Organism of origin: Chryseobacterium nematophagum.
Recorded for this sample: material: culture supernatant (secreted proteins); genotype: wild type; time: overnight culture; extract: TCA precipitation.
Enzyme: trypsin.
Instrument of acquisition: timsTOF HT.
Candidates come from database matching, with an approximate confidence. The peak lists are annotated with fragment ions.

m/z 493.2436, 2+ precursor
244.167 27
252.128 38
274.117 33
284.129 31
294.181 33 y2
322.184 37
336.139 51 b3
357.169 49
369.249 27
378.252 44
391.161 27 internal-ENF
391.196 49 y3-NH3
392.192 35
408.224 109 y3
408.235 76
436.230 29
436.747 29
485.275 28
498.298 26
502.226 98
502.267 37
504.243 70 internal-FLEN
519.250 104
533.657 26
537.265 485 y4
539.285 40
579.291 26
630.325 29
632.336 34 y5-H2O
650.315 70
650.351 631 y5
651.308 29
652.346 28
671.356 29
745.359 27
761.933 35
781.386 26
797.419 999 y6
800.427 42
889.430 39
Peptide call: GMFLENFK [secure, 99%]
Calculated mass: 984.4739 Da; Precursor mass error: -1.3 ppm; Cleavages seen: 5 of 7; From protein: Gliding motility lipoprotein GldJ (gldJ, A0A3M7TE84); Position in protein: 304-311